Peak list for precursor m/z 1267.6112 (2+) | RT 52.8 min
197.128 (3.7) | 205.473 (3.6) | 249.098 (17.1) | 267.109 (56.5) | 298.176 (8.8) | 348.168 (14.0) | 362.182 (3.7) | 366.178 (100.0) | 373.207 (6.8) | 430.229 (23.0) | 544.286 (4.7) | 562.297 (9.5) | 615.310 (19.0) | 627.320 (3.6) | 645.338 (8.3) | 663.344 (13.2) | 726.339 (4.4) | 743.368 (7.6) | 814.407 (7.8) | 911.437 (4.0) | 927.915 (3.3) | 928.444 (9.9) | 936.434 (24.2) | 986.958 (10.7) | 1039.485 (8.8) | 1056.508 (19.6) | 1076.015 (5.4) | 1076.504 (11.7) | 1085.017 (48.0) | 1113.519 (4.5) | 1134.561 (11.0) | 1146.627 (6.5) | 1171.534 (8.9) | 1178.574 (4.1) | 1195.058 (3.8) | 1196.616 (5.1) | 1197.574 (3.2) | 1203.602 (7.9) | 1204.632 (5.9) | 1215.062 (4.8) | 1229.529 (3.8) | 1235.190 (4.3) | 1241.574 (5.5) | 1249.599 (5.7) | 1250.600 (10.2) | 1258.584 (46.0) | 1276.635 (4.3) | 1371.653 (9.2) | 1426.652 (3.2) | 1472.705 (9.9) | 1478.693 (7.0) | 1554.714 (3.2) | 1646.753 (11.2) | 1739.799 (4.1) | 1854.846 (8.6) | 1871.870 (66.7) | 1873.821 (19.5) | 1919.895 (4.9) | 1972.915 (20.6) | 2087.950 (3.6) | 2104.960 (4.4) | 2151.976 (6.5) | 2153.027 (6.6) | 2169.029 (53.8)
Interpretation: EHVPVTPQC[Propionamide]TLSDQNAQGQGPEK
ID confidence: 90%
Could also be: -
Calculated monoisotopic mass: 2533.1867 Da
Explained intensity: 80%
Backbone bonds with an ion: 16 of 22
From protein: Tyrosine-protein phosphatase non-receptor type 13 (PTPN13, Q12923)
Protein positions: 1459-1481
Order not fixed by the main ion series: E1-H2, P4-V5, P7-Q8, G18-Q19, P21-K23
Annotation: 366.178 (b(3)); 1871.870 (y(17)); 267.109 (b(2)); 2169.029 (y(20)); 1085.017 (y(20) 2+); 936.434 (y(17) 2+); 430.229 (y(4)); 1972.915 (y(18)); 1056.508 (y(10)); 615.310 (y(6)); 249.098 (b(2)-H2O); 348.168 (b(3)-H2O); 663.344 (b(6)); 1076.504 (y(20)-NH3 2+); 1646.753 (y(15)); 1134.561 (y(21) 2+); 986.958 (y(18) 2+); 928.444 (y(9)); 1472.705 (y(14)); 562.297 (b(5)); 1371.653 (y(13)); 1171.534 (y(11)); 1039.485 (y(10)-NH3); 298.176 (internal PVT); 1854.846 (y(17)-NH3); 645.338 (b(6)-H2O); 814.407 (y(8)); 743.368 (y(7)); 1478.693 (b(13)); 373.207 (y(3)); 2151.976 (y(20)-NH3); 1076.015 (y(20)-H2O 2+); 1919.895 (b(17)); 544.286 (b(5)-H2O); 2104.960 (b(19)); 726.339 (y(7)-NH3); 1276.635 (b(11)); 197.128 (internal VP); 2087.950 (b(19)-NH3); 927.915 (y(17)-NH3 2+)

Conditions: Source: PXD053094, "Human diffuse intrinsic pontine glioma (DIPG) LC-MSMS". The sample was sourced from Homo sapiens. Proteins were proteolysed with trypsin. Spectra were acquired by HCD fragmentation; the instrument was Q Exactive HF.